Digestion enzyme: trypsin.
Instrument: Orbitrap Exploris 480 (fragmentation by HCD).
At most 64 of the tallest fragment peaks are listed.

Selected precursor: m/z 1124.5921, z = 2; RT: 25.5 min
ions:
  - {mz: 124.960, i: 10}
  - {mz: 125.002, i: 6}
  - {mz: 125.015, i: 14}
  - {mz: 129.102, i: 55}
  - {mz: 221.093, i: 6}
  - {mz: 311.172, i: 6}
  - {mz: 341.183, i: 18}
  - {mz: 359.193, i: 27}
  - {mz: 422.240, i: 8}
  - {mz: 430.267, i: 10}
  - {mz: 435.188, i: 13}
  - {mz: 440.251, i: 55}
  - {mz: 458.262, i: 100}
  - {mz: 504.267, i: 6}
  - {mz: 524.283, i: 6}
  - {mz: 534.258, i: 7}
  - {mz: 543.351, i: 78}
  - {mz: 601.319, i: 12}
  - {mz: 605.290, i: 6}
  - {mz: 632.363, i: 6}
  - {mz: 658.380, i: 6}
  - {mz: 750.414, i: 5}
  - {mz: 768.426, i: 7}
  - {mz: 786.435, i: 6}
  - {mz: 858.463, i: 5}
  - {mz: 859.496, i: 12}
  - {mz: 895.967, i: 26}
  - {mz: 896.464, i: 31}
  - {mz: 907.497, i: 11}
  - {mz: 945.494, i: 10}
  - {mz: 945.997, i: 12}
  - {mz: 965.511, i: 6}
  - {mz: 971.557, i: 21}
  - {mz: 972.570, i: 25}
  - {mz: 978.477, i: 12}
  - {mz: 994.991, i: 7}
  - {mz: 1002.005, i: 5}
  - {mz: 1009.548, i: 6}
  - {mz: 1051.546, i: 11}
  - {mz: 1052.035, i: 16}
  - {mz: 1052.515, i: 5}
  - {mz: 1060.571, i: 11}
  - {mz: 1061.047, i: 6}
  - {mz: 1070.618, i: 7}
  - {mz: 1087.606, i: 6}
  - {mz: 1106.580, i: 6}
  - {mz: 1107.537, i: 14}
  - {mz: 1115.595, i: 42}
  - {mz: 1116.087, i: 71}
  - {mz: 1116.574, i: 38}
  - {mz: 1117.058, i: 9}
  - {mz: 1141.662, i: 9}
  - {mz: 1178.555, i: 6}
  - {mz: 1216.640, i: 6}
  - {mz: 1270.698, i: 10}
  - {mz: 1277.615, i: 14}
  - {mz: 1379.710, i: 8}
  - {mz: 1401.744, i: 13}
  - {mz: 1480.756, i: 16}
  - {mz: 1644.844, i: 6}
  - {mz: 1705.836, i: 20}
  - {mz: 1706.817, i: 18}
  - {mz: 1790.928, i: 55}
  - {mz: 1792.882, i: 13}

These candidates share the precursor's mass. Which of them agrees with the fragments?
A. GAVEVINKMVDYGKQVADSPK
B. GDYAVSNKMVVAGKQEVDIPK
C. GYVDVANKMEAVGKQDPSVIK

The answer is C.

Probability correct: 99%
Assigned peaks: y5 = 543.351, y6 = 658.380, y7 = 786.435, y9 = 971.557, y10 = 1070.618, y11 = 1141.662, y12 = 1270.698, y13 = 1401.744, y17++ = 907.497, b2 = 221.093, b4 = 435.188, b5 = 534.258, b6 = 605.290, b9 = 978.477, b11 = 1178.555, b12 = 1277.615, b16 = 1705.836, b19++ = 994.991, b20++ = 1051.546, y1-H2O = 129.102, y7-H2O = 768.426, parent-H2O++ = 1115.595, parent-NH3++ = 1116.087
Likely also present: ETKVPNVTYEDIGGLKEEVK (2+), giving b3 = 359.193, b4 = 458.262, y4 = 504.267, y5 = 632.363, y8 = 859.496, y9 = 972.570, y10 = 1087.606, y11 = 1216.640, y12 = 1379.710, y13 = 1480.756, y16 = 1790.928